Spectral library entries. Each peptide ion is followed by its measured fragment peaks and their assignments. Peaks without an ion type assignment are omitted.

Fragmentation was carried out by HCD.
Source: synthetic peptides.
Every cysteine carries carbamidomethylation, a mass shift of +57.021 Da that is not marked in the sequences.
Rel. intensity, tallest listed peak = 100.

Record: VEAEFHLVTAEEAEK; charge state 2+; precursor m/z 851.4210
<pre>
129.102; 19 [y1-H2O]
147.112; 31 [y1]
201.123; 19 [a2]
229.118; 32 [b2]
276.154; 15 [y2]
300.155; 29 [b3]
347.192; 29 [y3]
429.197; 26 [b4]
563.788; 13 [y10 2+]
576.265; 21 [b5]
637.326; 35 [y11 2+]
676.318; 19 [y6]
685.325; 18 [a6]
713.325; 60 [b6]
737.365; 100 [y13 2+]
777.362; 64 [y7]
801.886; 20 [y14 2+]
826.410; 51 [b7]
842.410; 22 [p-H2O 2+]
842.914; 36 [p-NH3 2+]
876.431; 81 [y8]
925.475; 48 [b8]
989.512; 79 [y9]
1126.572; 70 [y10]
1273.642; 37 [y11]
1555.737; 18 [b14]
</pre>
Match probability: 0.99

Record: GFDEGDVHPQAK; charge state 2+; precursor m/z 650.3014
<pre>
147.113; 8 [y1]
177.102; 22 [a2]
205.097; 14 [b2]
218.149; 7 [y2]
245.076; 9 [internal DE]
320.124; 19 [b3]
346.209; 5 [y3]
421.172; 6 [a4]
426.226; 5 [y8 2+]
443.261; 100 [y4]
449.166; 13 [b4]
481.736; 5 [y9-H2O 2+]
490.743; 33 [y9 2+]
548.257; 56 [y10 2+]
580.320; 37 [y5]
621.214; 18 [b6]
621.787; 4 [y11 2+]
641.297; 65 [p-H2O 2+]
679.388; 27 [y6]
720.285; 14 [b7]
794.421; 11 [y7]
829.349; 7 [a8]
851.438; 41 [y8]
857.341; 74 [b8]
980.481; 14 [y9]
1082.461; 7 [b10]
1095.509; 18 [y10]
1153.496; 11 [b11]
</pre>
Match probability: 0.99